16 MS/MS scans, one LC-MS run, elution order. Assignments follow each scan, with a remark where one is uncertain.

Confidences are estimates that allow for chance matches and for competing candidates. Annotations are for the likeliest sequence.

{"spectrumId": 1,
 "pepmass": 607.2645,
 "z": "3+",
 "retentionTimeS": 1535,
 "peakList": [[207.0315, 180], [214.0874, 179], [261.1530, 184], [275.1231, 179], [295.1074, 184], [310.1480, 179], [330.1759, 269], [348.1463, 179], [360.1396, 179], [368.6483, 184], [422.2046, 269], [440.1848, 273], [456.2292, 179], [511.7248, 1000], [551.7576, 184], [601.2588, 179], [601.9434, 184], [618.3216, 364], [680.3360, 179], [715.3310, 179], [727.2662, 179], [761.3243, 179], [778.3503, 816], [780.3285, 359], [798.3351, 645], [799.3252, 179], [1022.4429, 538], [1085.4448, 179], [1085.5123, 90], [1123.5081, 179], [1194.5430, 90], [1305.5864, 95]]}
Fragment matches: 422.2046 y4, 618.3216 y6 +PV, 778.3503 y7 +C[Carbamidomethyl], 1022.4429 y9 +PM[Oxidation], 511.7248 y9 2+, 1123.5081 y10 +T, 440.1848 b4, 798.3351 b7 +EQT, 761.3243 y7-NH3, 780.3285 b7-H2O, 601.2588 precursor-H2O 3+
Possible identities:
1) HSQSEQTPM[Oxidation]C[Carbamidomethyl]PVGMSK (prob. 90%)
Elemental formula: C72H118N22O27S3
Calculated monoisotopic mass: 1818.7699 Da

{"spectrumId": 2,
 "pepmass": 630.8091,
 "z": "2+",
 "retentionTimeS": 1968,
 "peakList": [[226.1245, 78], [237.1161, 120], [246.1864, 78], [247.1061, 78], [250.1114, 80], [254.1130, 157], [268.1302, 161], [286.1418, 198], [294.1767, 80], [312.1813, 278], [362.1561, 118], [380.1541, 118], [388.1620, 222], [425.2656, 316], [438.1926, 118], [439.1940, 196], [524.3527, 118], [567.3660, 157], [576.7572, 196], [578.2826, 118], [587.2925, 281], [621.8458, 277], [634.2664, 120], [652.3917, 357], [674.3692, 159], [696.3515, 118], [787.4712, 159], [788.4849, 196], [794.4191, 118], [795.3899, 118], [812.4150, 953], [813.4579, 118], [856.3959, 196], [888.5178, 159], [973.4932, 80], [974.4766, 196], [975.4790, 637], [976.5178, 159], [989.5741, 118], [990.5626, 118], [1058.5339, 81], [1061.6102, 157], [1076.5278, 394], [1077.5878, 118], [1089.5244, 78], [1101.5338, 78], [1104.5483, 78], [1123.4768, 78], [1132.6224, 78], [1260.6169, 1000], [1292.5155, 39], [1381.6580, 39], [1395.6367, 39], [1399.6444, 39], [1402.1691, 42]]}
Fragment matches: 312.1813 y2 +HR, 425.2656 y3 +I, 652.3917 y5 +QV, 812.4150 y6 +C[Carbamidomethyl], 975.4790 y7 +Y, 1076.5278 y8 +T, 587.2925 y9 2+ +P, 286.1418 b3 +SPT, 795.3899 y6-NH3, 1058.5339 y8-H2O, 578.2826 y9-H2O 2+, 268.1302 b3-H2O, 1260.6169 precursor, 388.1620 internal C[Carbamidomethyl]QV
Possible identities:
1) SPTYC[Carbamidomethyl]QVIHR (prob. 99%)
Elemental formula: C54H85N17O16S
Calculated monoisotopic mass: 1259.6081 Da

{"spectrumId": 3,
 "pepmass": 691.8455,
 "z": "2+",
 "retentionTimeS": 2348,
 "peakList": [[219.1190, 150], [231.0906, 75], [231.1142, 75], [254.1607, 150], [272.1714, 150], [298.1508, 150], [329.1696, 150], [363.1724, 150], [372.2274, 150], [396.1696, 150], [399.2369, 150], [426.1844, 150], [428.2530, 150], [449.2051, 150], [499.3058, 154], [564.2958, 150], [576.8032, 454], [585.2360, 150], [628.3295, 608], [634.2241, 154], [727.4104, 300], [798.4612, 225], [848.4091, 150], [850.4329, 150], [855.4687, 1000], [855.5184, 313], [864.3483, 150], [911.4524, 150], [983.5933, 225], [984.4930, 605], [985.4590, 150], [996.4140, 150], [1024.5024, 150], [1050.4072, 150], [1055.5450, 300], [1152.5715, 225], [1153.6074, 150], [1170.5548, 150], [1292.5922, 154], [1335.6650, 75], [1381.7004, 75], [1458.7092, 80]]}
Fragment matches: 272.1714 y2 +PR, 499.3058 y5 +AGV, 727.4104 y7 +VE, 855.4687 y9 +GA, 1055.5450 y11 +AE, 576.8032 y12 2+ +P, 254.1607 y2-H2O
Possible identities:
1) ETPAEGAVEAGVPR (prob. 99%)
Elemental formula: C58H95N17O22
Calculated monoisotopic mass: 1381.6838 Da
Source protein: PWWP domain-containing protein (LOC110496345, A0A060YF38)
Protein's organism: Oncorhynchus mykiss

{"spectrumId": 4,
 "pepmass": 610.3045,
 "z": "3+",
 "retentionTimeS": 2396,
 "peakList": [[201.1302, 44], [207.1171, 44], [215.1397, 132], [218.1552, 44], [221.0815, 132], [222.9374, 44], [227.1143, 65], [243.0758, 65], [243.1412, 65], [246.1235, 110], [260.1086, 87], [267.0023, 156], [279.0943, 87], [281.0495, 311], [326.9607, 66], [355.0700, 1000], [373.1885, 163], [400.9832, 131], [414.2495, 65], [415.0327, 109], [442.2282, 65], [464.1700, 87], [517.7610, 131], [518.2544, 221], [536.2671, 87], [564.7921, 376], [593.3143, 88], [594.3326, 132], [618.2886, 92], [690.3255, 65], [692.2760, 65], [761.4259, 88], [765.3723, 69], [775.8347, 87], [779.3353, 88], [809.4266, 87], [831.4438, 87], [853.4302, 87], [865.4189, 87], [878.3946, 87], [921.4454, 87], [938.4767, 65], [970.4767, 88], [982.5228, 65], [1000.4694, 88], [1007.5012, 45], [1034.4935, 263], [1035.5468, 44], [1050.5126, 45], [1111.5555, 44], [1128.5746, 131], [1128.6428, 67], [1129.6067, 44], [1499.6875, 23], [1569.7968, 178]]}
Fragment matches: 536.2671 y4, 1128.5746 y9, 564.7921 y9 2+, 1569.7968 y13, 865.4189 y14 2+ +C[Carbamidomethyl], 260.1086 b2 +VC[Carbamidomethyl], 373.1885 b3 +L, 518.2544 y4-H2O, 1111.5555 y9-NH3, 1034.4935 b9-NH3, 517.7610 b9-NH3 2+, 442.2282 internal LVND, 593.3143 internal PRPQN
Possible identities:
1) VC[Carbamidomethyl]LVNDPRPQNPYEK (prob. 90%)
Elemental formula: C79H125N23O25S
Calculated monoisotopic mass: 1827.8938 Da

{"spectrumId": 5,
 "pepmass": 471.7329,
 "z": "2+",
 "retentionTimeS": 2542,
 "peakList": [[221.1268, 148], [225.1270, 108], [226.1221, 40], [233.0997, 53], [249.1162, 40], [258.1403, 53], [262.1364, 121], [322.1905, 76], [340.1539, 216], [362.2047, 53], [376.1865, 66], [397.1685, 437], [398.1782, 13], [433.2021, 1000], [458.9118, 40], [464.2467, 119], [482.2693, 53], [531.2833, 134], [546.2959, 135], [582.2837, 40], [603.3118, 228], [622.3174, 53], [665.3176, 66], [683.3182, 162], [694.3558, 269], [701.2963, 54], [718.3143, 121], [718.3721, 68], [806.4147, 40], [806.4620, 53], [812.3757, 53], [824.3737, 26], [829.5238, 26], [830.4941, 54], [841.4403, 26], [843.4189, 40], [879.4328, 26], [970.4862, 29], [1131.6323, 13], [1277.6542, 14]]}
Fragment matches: 262.1364 y2 +DK, 376.1865 y3 +N, 433.2021 y4 +G, 546.2959 y5 +L, 603.3118 y6 +G, 225.1270 b2 +[Gln->pyro-Glu]-QL, 340.1539 b3 +D, 397.1685 b4 +G, 701.2963 y7-NH3
Possible identities:
1) [Gln->pyro-Glu]-QLDGLGNDK (prob. 90%)
Elemental formula: C39H63N11O16
Calculated monoisotopic mass: 941.4454 Da

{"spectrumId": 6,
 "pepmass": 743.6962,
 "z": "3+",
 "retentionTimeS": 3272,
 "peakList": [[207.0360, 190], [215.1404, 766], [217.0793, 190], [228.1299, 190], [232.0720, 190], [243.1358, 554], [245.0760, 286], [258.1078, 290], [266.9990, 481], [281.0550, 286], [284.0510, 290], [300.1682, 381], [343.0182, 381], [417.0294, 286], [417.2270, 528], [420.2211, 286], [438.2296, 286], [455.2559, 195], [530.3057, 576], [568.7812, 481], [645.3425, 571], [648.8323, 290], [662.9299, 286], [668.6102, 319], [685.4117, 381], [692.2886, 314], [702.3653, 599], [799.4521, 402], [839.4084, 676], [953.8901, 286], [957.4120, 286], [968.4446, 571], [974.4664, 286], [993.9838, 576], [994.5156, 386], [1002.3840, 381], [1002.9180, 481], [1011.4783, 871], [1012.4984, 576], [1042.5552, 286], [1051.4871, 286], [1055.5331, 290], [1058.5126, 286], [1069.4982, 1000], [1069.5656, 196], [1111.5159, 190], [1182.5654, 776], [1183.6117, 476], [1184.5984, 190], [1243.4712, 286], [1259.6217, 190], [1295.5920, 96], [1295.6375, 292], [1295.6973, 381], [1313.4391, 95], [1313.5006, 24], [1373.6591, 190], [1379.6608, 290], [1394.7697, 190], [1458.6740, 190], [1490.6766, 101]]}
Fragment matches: 417.2270 y4, 530.3057 y5 +L, 645.3425 y6 +D, 702.3653 y7 +G, 839.4084 y8 +H, 968.4446 y9 +E, 1069.4982 y10 +T, 1182.5654 y11 +I, 993.9838 y18 2+, 1058.5126 y19 2+ +E, 243.1358 b2 +LE, 1051.4871 y10-H2O, 1373.6591 b12-NH3, 215.1404 a2
Possible identities:
1) LEGYDEQVLITEHGDLGQGR (prob. 99%)
Elemental formula: C95H149N27O35
Calculated monoisotopic mass: 2228.0709 Da

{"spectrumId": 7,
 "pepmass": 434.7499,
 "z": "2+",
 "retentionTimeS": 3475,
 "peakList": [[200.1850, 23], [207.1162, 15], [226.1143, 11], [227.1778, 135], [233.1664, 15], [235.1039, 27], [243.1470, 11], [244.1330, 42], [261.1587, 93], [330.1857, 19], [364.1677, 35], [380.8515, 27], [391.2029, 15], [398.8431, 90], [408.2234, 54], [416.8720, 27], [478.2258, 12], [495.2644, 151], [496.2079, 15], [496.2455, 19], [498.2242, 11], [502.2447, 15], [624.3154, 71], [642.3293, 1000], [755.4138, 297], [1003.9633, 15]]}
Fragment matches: 261.1587 y2 +NK, 408.2234 y3 +F, 495.2644 y4 +S, 642.3293 y5 +F, 755.4138 y6 +L, 227.1778 b2 +IL, 243.1470 y2-H2O, 244.1330 y2-NH3, 391.2029 y3-NH3, 624.3154 y5-H2O
Possible identities:
1) ILFSFNK (prob. 99%)
Elemental formula: C43H65N9O10
Calculated monoisotopic mass: 867.4854 Da

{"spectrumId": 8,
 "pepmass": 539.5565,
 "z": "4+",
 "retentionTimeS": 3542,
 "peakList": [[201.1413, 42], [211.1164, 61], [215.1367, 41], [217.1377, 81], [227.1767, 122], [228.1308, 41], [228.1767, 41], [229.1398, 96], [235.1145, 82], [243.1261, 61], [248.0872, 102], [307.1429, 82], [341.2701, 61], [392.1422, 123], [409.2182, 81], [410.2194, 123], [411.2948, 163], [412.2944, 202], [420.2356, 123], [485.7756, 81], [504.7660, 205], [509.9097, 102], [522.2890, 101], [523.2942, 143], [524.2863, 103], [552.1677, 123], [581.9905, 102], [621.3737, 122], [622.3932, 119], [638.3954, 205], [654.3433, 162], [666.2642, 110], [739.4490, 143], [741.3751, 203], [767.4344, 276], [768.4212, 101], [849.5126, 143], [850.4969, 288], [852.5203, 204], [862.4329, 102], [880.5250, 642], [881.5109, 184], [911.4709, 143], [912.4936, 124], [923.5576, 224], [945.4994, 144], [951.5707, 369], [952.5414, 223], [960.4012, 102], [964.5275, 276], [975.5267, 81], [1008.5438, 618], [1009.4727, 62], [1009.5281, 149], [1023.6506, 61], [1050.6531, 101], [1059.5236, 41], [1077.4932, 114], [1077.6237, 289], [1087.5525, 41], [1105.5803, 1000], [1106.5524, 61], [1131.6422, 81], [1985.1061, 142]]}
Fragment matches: 307.1429 y2 +C[Carbamidomethyl]K, 420.2356 y3 +I, 654.3433 y5 +PH, 741.3751 y6 +S, 911.4709 y8 +GI, 1008.5438 y9 +P, 504.7660 y9 2+, 1105.5803 y10 +P, 1985.1061 y18, 739.4490 b7, 1087.5525 y10-H2O
Possible identities:
1) VALEGLRPTIPPGISPHIC[Carbamidomethyl]K (prob. 90%)
Elemental formula: C97H163N27O26S
Calculated monoisotopic mass: 2154.1983 Da

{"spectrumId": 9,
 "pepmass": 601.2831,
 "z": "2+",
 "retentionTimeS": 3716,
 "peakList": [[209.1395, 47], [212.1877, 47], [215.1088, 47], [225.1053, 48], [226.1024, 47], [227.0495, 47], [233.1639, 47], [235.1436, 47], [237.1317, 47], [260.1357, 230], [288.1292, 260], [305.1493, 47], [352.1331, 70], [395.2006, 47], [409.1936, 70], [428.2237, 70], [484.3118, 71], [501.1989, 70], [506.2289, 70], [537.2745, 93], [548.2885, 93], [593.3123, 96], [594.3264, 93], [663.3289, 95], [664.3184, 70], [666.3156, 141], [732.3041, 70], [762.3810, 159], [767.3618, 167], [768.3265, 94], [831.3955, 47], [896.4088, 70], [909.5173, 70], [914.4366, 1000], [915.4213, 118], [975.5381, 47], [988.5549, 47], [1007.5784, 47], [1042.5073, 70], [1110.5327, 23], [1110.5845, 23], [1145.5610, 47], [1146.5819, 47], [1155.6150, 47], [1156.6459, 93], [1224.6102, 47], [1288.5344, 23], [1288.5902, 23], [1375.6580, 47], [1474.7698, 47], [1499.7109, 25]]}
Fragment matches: 537.2745 y4, 666.3156 y5 +E, 767.3618 y6 +T, 914.4366 y7 +F, 896.4088 y7-H2O, 260.1357 a2, 506.2289 internal FTEQ
Possible identities:
1) TWFTEQFDK (prob. 99%)
Elemental formula: C57H76N12O17
Calculated monoisotopic mass: 1200.5451 Da

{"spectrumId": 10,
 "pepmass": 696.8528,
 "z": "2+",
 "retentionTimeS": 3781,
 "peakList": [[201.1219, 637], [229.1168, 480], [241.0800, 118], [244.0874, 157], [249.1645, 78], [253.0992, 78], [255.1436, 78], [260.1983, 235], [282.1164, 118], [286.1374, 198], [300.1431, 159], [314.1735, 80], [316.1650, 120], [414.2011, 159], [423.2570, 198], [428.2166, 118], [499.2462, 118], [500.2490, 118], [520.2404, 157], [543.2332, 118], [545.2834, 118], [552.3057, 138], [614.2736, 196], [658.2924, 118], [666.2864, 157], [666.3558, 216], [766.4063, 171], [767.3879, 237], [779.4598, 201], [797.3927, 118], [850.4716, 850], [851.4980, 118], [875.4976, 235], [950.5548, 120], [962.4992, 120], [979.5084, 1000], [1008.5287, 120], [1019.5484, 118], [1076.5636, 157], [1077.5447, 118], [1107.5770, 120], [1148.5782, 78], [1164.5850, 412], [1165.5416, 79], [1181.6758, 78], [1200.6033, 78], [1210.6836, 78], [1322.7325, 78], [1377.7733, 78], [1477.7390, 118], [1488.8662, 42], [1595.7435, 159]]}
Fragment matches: 260.1983 y2 +LK, 423.2570 y3 +Y, 552.3057 y4 +E, 666.3558 y5 +N, 850.4716 y7 +AL, 979.5084 y8 +E, 1107.5770 y9 +Q, 1164.5850 y10 +G, 229.1168 b2 +DL, 286.1374 b3 +G, 414.2011 b4 +Q, 543.2332 b5 +E, 614.2736 b6 +A, 962.4992 y8-NH3, 545.2834 y9-H2O 2+, 201.1219 a2, 314.1735 internal EAL, 428.2166 internal LGQE, 520.2404 internal LNEY
Possible identities:
1) DLGQEALNEYLK (prob. 99%)
Elemental formula: C61H97N15O22
Calculated monoisotopic mass: 1391.6933 Da
Source protein: Aldehyde dehydrogenase domain-containing protein (GSONMT00033993001, A0A060XN77)
Protein's organism: Oncorhynchus mykiss

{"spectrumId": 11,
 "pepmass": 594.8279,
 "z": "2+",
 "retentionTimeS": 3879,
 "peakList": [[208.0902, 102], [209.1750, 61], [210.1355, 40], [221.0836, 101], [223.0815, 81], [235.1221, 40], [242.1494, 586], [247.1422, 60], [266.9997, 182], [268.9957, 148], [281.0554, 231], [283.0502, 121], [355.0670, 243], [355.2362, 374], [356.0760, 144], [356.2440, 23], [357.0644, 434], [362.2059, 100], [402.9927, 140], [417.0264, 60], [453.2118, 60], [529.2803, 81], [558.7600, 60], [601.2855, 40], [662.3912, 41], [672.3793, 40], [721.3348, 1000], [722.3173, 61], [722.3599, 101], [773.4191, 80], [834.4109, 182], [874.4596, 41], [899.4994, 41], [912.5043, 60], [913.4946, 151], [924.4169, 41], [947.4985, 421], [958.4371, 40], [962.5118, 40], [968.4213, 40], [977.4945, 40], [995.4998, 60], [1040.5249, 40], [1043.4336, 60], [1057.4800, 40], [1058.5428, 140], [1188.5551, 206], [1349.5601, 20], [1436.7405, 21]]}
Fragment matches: 362.2059 y4, 721.3348 y7 +PMM, 834.4109 y8 +I, 947.4985 y9 +L, 242.1494 b2 +LQ, 355.2362 b3 +L, 1058.5428 y10-NH3, 529.2803 y10-H2O 2+
Possible identities:
1) LQLIPMMAGSK (prob. 45%)
2) IQLIPMMAGSK (prob. 45%)
These differ only by I and L, which have the same mass.

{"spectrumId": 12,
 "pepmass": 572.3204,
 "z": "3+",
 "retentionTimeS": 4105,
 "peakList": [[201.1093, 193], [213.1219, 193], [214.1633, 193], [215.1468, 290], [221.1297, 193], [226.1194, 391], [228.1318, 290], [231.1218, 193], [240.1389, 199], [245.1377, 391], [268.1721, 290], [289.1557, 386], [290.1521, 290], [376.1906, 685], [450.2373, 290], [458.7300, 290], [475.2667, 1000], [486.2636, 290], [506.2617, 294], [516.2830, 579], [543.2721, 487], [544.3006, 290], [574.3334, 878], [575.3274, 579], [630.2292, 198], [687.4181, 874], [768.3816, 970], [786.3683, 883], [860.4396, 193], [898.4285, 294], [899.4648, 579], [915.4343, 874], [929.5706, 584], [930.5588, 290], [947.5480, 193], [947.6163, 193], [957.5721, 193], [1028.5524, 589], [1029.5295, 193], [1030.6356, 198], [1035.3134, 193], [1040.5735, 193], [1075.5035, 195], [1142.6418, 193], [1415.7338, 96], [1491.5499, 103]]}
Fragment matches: 376.1906 y4, 475.2667 y5 +V, 574.3334 y6 +V, 687.4181 y7 +I, 543.2721 b5, 768.3816 b7 +PQ, 1028.5524 b9 +FL, 929.5706 y9-H2O, 930.5588 y9-NH3, 240.1389 b2-H2O, 898.4285 b8-NH3, 506.2617 b9-NH3 2+, 226.1194 internal PQ
Possible identities:
1) KEEGVPQFLIVVSGGR (prob. 90%)
Elemental formula: C77H127N21O23
Calculated monoisotopic mass: 1713.9414 Da

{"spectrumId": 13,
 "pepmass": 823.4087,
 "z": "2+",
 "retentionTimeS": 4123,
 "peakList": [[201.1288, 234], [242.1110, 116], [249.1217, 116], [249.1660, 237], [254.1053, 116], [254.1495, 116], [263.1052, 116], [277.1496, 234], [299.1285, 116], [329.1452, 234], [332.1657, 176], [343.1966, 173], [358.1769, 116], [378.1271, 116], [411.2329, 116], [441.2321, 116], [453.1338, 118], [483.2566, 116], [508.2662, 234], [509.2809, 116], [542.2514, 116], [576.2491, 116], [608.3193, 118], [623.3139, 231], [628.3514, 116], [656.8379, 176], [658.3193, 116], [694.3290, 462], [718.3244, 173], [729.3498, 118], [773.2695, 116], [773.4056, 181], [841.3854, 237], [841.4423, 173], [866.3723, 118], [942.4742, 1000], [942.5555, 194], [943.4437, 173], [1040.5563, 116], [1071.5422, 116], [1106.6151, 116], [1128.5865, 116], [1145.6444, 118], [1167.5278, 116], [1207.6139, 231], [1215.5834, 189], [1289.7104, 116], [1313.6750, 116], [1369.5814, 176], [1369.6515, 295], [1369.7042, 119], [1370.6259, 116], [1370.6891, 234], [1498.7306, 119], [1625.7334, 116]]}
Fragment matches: 508.2662 y4, 623.3139 y5 +D, 694.3290 y6 +A, 942.4742 y8 +TF, 1215.5834 y11 +SSV, 1369.6515 y13 +GP, 277.1496 b2 +LY, 242.1110 internal GPS, 329.1452 internal GPSS, 378.1271 internal DDF
Possible identities:
1) LYGPSSVTFADDFVK (prob. 90%)
Elemental formula: C77H112N16O24
Calculated monoisotopic mass: 1644.8035 Da

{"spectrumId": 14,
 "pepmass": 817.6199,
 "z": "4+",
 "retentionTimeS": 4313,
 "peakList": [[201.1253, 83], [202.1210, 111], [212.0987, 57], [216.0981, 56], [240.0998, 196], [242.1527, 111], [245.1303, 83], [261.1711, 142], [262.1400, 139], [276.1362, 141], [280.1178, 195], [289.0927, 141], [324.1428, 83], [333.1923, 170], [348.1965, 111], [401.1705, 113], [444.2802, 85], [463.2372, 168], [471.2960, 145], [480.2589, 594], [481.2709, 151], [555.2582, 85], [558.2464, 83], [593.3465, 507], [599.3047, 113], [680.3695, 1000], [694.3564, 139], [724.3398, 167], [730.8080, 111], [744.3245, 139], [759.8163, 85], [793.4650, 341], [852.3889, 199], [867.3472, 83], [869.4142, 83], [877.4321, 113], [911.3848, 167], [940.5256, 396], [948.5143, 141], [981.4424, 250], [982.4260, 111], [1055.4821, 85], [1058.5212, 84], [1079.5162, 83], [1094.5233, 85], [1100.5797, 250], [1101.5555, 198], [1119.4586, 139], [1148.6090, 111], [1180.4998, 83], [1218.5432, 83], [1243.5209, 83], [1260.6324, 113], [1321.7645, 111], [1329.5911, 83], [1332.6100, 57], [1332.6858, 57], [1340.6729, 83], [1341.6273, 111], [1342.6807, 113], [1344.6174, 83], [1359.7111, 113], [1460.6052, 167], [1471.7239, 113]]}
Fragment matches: 333.1923 y3 +ASR, 480.2589 y4 +F, 593.3465 y5 +L, 680.3695 y6 +S, 793.4650 y7 +L, 940.5256 y8 +F, 1100.5797 y9 +C[Carbamidomethyl], 276.1362 b3 +AFG, 1460.6052 b13, 730.8080 b13 2+, 245.1303 y2-NH3, 463.2372 y4-NH3, 348.1965 internal FLS
Possible identities:
1) AFGEEGFHDREGQQYC[Carbamidomethyl]QQC[Carbamidomethyl]FLSLFASR (prob. 90%)
Elemental formula: C142H203N41O45S2
Calculated monoisotopic mass: 3266.4298 Da

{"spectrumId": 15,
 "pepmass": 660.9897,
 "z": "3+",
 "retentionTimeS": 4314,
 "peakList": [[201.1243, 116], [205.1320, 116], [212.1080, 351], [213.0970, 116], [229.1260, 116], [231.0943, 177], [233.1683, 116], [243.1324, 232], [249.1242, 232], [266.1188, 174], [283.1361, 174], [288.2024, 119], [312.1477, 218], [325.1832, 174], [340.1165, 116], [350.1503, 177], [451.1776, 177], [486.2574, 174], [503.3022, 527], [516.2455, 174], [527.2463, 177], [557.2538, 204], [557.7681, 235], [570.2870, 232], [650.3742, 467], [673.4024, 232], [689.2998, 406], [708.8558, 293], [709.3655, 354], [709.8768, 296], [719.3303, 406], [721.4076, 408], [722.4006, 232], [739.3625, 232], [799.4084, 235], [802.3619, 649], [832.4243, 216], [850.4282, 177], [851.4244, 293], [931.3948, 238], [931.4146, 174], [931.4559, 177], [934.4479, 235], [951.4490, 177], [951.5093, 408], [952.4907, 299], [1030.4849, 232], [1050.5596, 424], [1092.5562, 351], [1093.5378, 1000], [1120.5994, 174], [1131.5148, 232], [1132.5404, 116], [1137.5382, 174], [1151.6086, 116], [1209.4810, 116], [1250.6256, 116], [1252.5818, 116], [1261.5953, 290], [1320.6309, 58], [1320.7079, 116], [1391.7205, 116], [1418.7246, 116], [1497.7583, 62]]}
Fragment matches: 288.2024 y2 +IR, 503.3022 y5 +GSA, 650.3742 y6 +F, 721.4076 y7 +A, 850.4282 y8 +E, 1050.5596 y10 +VT, 689.2998 b6, 802.3619 b7 +L, 931.4146 b8 +E, 1030.4849 b9 +V, 1131.5148 b10 +T, 486.2574 y5-NH3, 832.4243 y8-H2O, 934.4479 y9-NH3, 557.2538 b10-H2O 2+
Possible identities:
1) HTYDTALEVTEAFGSAIR (prob. 99%)
Elemental formula: C87H133N23O30
Calculated monoisotopic mass: 1979.9589 Da

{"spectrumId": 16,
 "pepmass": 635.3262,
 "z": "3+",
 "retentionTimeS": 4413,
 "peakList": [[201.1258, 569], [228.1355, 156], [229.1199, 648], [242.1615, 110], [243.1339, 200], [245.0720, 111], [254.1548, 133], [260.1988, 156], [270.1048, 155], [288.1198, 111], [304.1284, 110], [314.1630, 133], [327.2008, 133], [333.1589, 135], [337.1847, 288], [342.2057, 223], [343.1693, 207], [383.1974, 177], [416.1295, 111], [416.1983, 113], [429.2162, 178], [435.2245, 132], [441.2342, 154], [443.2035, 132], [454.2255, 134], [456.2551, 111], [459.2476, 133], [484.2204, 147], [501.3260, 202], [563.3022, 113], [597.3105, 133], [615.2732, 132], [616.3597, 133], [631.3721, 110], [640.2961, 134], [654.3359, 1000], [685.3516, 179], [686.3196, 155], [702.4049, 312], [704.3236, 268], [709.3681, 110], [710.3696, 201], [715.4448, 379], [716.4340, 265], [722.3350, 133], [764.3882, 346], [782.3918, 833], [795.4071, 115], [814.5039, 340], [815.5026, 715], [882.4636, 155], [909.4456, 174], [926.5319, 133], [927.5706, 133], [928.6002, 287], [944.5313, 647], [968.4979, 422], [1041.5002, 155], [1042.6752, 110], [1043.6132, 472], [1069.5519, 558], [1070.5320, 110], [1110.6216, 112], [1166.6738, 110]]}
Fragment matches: 597.3105 y4, 654.3359 y5 +G, 782.3918 y6 +Q, 441.2342 y7 2+ +V, 968.4979 y8 +S, 1069.5519 y9 +T, 288.1198 b3 +EGT, 722.3350 b7, 270.1048 b3-H2O, 383.1974 b4-H2O, 454.2255 b5-H2O, 704.3236 b7-H2O, 435.2245 internal IASY
Possible identities:
1) EGTIASYITSVQGFQFR (prob. 99%)
Elemental formula: C86H130N22O27
Calculated monoisotopic mass: 1902.9476 Da

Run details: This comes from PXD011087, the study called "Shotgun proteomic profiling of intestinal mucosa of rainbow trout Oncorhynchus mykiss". The sample is from Oncorhynchus mykiss. Experimental condition: material: posterior intestinal mucosa; treatment: mock exposure (sterile tryptic soya broth); time: 3 days post exposure; extract: FASP tryptic digest. enzyme=trypsin. Instrument for these spectra: TripleTOF 5600.